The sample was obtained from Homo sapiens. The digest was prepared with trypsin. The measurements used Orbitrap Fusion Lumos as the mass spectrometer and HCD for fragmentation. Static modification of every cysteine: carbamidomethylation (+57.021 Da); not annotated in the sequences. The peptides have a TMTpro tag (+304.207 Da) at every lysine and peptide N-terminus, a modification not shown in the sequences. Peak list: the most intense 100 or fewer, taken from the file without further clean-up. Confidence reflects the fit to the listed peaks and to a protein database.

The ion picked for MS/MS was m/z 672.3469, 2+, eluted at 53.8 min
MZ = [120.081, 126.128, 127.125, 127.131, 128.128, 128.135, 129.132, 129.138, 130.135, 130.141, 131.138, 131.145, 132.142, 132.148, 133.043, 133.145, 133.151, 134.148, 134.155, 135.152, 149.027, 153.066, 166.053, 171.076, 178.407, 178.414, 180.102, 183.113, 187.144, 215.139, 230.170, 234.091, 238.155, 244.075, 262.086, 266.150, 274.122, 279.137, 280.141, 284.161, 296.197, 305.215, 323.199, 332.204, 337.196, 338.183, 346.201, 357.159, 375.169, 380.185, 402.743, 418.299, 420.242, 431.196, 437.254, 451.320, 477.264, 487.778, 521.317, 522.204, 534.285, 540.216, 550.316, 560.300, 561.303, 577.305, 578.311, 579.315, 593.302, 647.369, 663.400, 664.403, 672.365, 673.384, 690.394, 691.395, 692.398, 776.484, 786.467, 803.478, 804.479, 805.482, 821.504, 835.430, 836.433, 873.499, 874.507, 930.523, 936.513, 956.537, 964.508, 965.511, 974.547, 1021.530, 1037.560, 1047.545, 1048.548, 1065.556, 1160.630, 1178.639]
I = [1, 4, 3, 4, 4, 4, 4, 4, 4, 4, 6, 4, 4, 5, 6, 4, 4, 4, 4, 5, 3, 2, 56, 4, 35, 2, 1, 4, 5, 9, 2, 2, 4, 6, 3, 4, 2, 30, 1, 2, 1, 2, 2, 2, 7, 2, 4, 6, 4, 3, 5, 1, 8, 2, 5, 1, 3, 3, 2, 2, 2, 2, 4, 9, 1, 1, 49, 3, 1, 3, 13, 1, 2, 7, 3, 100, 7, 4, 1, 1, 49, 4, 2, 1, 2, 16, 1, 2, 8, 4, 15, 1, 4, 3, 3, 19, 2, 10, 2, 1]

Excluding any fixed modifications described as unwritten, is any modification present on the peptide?
Yes, it has oxidation on M9.

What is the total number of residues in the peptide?
Number of residues: 9.

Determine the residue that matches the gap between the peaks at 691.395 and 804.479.
A residue mass of 113.084, that of leucine or isoleucine (L/I), matches the observed gap of 113.084.

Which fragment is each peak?
| m/z | ion |
|---|---|
| 126.128 | reporter |
| 127.125 | reporter |
| 127.131 | reporter |
| 128.128 | reporter |
| 128.135 | reporter |
| 129.132 | reporter |
| 129.138 | reporter |
| 130.135 | reporter |
| 130.141 | reporter |
| 131.138 | reporter |
| 131.145 | reporter |
| 132.142 | reporter |
| 132.148 | reporter |
| 133.043 | C(cam) immonium |
| 133.145 | reporter |
| 133.151 | reporter |
| 134.148 | reporter |
| 134.155 | reporter |
| 135.152 | reporter |
| 166.053 | y1 |
| 215.139 | y2-64 |
| 234.091 | int(CT-28) |
| 244.075 | int(CT-18) |
| 262.086 | int(CT) |
| 274.122 | int(LC) |
| 279.137 | y2 |
| 280.141 | y2 iso1 |
| 305.215 | cleaved tag |
| 357.159 | int(LCT-18) |
| 375.169 | int(LCT) |
| 380.185 | y3 |
| 420.242 | b1 |
| 477.264 | b2 |
| 522.204 | y4-18 |
| 540.216 | y4 |
| 550.316 | a3 |
| 560.300 | b3-18 |
| 561.303 | b3-18 iso1 |
| 578.311 | b3 |
| 579.315 | b3 iso1 |
| 663.400 | a4 |
| 664.403 | a4 iso1 |
| 691.395 | b4 |
| 692.398 | b4 iso1 |
| 776.484 | a5 |
| 786.467 | b5-18 |
| 804.479 | b5 |
| 805.482 | b5 iso1 |
| 936.513 | a6 |
| 964.508 | b6 |
| 965.511 | b6 iso1 |
| 1037.560 | a7 |
| 1047.545 | b7-18 |
| 1048.548 | b7-18 iso1 |
| 1065.556 | b7 |
| 1160.630 | b8-18 |
| 1178.639 | b8 |

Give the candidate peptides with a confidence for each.
DGTILCTLM[Oxidation]
ID confidence: 0.99

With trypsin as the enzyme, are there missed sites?
Missed cleavages: none.